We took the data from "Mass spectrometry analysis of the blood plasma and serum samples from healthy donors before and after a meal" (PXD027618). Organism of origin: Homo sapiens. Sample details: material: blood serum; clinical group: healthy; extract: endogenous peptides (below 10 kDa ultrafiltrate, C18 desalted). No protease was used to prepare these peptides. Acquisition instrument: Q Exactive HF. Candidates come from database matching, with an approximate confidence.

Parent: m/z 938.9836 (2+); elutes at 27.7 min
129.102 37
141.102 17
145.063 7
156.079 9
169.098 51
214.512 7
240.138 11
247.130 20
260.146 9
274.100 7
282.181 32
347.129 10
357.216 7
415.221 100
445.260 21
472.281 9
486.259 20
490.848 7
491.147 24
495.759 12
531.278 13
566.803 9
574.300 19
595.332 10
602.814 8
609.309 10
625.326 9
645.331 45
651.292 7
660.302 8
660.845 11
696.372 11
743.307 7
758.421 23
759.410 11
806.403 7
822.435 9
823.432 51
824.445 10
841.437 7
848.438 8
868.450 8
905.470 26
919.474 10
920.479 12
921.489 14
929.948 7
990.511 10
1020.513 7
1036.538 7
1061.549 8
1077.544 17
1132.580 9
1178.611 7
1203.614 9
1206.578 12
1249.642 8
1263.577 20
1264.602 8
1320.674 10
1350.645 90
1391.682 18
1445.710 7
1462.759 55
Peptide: MKPPAAQGSPAAAAAAAPALD
Probability correct: 0.90
Lower-ranked matches: none close
Modifications: none; Precursor error: +0.7 ppm; Explained intensity: 36%; Cleavages seen: 9 of 20; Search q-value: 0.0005; Protein: Regulator of cell cycle RGCC (RGCC, Q9H4X1); Protein positions: 1-21; Species: Homo sapiens; Precursor neutral mass: 1875.953 Da; Stretches of unproven order: M1-K2, P3-S9, P10-A11, P18-A19, L20-D21
Peak identities:
- 415.22: y4
- 1462.76: b17
- 823.43: y10-H2O
- 282.18: internal PAL
- 486.26: y5
- 247.13: y2
- 660.85: b15^2
- 240.14: internal PAA
- 696.37: b16^2
- 1320.67: b15
- 260.15: b2
- 625.33: b14^2
- 868.45: b9
- 1249.64: b14
- 1264.60: y15-NH3
- 1445.71: b17-NH3
- 841.44: y10
- 1178.61: b13
- 1036.54: b11